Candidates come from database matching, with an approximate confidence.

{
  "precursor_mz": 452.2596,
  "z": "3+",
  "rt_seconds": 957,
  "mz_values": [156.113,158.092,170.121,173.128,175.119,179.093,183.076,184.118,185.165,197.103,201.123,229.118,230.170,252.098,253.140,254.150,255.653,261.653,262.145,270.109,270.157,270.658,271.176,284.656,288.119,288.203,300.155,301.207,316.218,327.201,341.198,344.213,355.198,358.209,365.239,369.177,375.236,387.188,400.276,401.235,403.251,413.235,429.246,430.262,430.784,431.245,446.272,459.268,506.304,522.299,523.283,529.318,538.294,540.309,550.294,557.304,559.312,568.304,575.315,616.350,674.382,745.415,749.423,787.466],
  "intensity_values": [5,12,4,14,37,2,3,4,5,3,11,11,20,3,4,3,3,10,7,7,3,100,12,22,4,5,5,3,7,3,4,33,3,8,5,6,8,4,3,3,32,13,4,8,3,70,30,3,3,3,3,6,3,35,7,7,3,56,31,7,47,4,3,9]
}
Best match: (+229.16)-NSHIVEASIR
Probability: 0.99
Modifications: a TMT 6/10/11-plex tag on the N-terminus
Elemental formula: C55[13C]4H100N17[15N]O18
Precursor error: +0.2 ppm
Matched intensity: 71%
Backbone bonds with an ion: 9 of 9
Observed mass: 1353.757 Da
Peaks accounted for: 158.092 (y(1)-NH3), 173.128 (internal SI-CO), 175.119 (y(1)), 201.123 (internal SI), 229.118 (internal VE), 230.170 (whole tag), 270.109 (internal EAS-H2O), 271.176 (y(2)-NH3), 284.656 (b(3)²⁺), 288.119 (internal EAS), 288.203 (y(2)), 300.155 (internal VEA), 316.218 (a(1)), 341.198 (b(4)²⁺), 344.213 (b(1)), 358.209 (y(3)-NH3), 375.236 (y(3)), 387.188 (internal VEAS), 403.251 (a(2)), 413.235 (b(2)-H2O), 429.246 (y(4)-NH3), 431.245 (b(2)), 446.272 (y(4)), 540.309 (a(3)), 550.294 (b(3)-H2O), 557.304 (y(5)-H2O), 568.304 (b(3)), 575.315 (y(5)), 674.382 (y(6)), 787.466 (y(7))

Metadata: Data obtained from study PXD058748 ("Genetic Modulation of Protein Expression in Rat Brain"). Sample source (organism): Rattus norvegicus. Sample conditions: material: whole brain. Digestion: trypsin. Setup: Orbitrap Fusion, HCD.